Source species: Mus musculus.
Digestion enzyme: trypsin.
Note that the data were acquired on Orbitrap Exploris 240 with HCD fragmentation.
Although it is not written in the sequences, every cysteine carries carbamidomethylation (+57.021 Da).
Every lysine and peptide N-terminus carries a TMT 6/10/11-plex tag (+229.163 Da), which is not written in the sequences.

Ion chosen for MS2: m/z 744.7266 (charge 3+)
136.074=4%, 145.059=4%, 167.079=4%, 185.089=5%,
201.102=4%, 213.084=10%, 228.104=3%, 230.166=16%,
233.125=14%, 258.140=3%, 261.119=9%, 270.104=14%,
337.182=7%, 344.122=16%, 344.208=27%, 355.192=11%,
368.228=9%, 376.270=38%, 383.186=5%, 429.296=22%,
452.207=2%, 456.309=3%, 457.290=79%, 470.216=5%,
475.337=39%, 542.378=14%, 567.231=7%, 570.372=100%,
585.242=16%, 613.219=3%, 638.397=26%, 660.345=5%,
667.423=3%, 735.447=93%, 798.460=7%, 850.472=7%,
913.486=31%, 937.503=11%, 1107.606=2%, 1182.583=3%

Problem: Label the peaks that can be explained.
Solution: y1 +K 376.270 | y2 +V 475.337 | y3 +Y 638.397 | y4 +P 735.447 | y4(2+) 368.228 | y5 +D 850.472 | y6 +S 937.503 | y8 +GL 1107.606 | y10(2+) +PN[Deamidated] 660.345 | b1 +N 344.208 | b2 +L 457.290 | b3 +I 570.372 | b4 +P 667.423 | b5 +M 798.460 | b6 +D 913.486 | b9 +PN[Deamidated]G 1182.583 | a2 429.296 | a3 542.378 | internal DP-28 185.089 | internal DP 213.084 | internal PY-28 233.125 | internal GLS 258.140 | internal PY 261.119 | internal PN[Deamidated]G 270.104 | internal PMD 344.122 | internal PN[Deamidated]GL 383.186 | internal PN[Deamidated]GLS 470.216 | internal PN[Deamidated]GLSD 585.242 | internal PMDPN[Deamidated]G 613.219 | imm(Y) 136.074 | whole tag 230.166

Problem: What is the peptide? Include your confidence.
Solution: NLIPMDPN[Deamidated]GLSDPYVK
Posterior probability: 0.95
Not ruled out: none close

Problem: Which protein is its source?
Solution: Protein kinase C alpha type (Prkca, P20444), residues 182 to 197; number of other genes with the same peptide: 1.